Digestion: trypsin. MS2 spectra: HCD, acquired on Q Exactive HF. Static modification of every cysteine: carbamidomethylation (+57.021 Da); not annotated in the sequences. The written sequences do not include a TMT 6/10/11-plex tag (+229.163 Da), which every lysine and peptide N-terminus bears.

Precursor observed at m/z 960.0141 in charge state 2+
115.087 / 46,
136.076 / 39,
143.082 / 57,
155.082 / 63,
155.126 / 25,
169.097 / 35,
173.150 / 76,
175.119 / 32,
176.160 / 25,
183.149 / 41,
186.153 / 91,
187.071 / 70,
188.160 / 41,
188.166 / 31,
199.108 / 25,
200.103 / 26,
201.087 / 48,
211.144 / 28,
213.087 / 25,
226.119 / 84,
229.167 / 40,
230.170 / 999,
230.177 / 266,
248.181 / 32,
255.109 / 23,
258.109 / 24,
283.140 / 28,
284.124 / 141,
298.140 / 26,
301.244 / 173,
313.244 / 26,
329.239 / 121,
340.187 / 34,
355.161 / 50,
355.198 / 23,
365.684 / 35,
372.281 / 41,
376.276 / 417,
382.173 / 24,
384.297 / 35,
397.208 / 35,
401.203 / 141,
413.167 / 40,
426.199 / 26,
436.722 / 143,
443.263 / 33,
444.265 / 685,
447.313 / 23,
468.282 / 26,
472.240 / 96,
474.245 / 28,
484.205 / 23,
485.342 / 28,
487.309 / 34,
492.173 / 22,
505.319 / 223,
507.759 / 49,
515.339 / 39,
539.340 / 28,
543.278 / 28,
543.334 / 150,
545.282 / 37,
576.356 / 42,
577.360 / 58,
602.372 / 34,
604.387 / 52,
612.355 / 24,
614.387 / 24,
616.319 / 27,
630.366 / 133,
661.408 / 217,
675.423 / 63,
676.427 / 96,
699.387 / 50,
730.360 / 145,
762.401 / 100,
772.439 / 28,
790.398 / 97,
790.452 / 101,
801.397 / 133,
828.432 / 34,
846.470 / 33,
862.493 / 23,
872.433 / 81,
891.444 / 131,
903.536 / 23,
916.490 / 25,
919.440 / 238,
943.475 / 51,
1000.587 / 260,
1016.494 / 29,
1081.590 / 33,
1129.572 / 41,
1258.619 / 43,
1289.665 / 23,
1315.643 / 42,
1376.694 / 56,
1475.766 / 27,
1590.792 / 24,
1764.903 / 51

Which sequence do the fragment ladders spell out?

The precursor at m/z 960.0141, charge 2+, has a neutral mass of 1918.014 Da.

y-ion ladder, read starting at the C-terminus, from H2O plus a proton (19.018):
y1 376.276: +357.258 = K(+229.16)
y2 505.319: +129.043 = E
y3 604.387: +99.068 = V
y4 661.408: +57.021 = G
y5 790.452: +129.044 = E
y6 903.536: +113.084 = L/I
y7 1000.587: +97.051 = P
y9 1289.665: +289.078 = a mass that would fit C(+57.02) + E
y10 1376.694: +87.029 = S
y11 1475.766: +99.072 = V
y12 1590.792: +115.026 = D
Last y -> MH+ (whole peptide): 328.23 = V with the terminal +229.16

Starting from a proton (1.007), the b series reads from the N-terminus:
b1 329.239: +328.232 = V with the terminal +229.16
b2 444.265: +115.026 = D
b3 543.334: +99.069 = V
b4 630.366: +87.032 = S
b5 790.398: +160.032 = C(+57.02)
b6 919.440: +129.042 = E
b7 1016.494: +97.054 = P
b8 1129.572: +113.078 = L/I
b9 1258.619: +129.047 = E
b10 1315.643: +57.024 = G
Gap from the last b ion to MH+ - H2O: 585.37 = a gap (residues unknown)

The matching peptide is VDVSCEPLEGVEK; 1918.012 Da is its calculated mass. The steps do not tell L from I, so the letters chosen there are not shown by the ladders.

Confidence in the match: 99%
Peak labels:
internal-PL-CO 183.149
internal-EG 187.071
internal-PL 211.144
cleaved tag 230.170
a1 301.244
b1 329.239
internal-EPL 340.187
y1 376.276
internal-PLEG 397.208
y6-H2O²⁺ 443.263
b2 444.265
y2-H2O 487.309
y2 505.319
a3 515.339
b3 543.334
a4 602.372
y3 604.387
b4-H2O 612.355
b4 630.366
y4 661.408
a5 762.401
y5-H2O 772.439
b5 790.398
y5 790.452
a6 891.444
y6 903.536
b6 919.440
y7 1000.587
b7 1016.494
b8 1129.572
b9 1258.619
y9 1289.665
b10 1315.643
y10 1376.694
y11 1475.766
y12 1590.792